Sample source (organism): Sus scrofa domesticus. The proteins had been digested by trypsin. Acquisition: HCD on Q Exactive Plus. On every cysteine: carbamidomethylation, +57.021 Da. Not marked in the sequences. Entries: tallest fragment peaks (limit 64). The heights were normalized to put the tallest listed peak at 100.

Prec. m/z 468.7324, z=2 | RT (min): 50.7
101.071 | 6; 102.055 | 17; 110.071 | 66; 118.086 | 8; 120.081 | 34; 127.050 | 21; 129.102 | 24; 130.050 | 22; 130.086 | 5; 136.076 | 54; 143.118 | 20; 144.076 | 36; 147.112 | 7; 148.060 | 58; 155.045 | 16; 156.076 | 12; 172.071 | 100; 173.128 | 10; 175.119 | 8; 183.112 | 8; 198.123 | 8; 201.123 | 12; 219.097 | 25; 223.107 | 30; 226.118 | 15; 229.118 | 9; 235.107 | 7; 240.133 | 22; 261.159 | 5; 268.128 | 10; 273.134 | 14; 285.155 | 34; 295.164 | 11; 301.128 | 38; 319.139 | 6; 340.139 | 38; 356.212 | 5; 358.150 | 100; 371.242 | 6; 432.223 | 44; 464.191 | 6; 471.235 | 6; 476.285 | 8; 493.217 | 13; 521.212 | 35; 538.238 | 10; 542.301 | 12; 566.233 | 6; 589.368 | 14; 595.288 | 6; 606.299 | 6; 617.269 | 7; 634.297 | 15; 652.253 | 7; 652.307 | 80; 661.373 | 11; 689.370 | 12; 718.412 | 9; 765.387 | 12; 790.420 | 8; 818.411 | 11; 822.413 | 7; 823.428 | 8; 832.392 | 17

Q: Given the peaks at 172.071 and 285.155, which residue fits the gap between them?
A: Difference 113.084, in line with leucine or isoleucine (L/I) (residue mass 113.084).

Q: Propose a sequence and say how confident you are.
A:
1) NGIGYHYI 99%

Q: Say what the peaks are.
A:
Imm-H 110.071
Imm-Y 136.076
a2 144.076
b2-NH3 155.045
b2 172.071
b3-NH3 268.128
b3 285.155
y2 295.164
internal-GYH 358.150
y3 432.223
internal-YHY 464.191
internal-IGYH 471.235
internal-GYHY 521.212
y4 595.288
y5 652.307
y6 765.387
y7 822.413

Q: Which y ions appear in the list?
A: y2, y3, y4, y5, y6 and y7.

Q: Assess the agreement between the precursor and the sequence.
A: The calculated m/z comes out at 468.7323, for an error of +0.1 ppm.

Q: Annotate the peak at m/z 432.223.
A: m/z 432.223 = y3; the last 3 residues (HYI), charge 1+.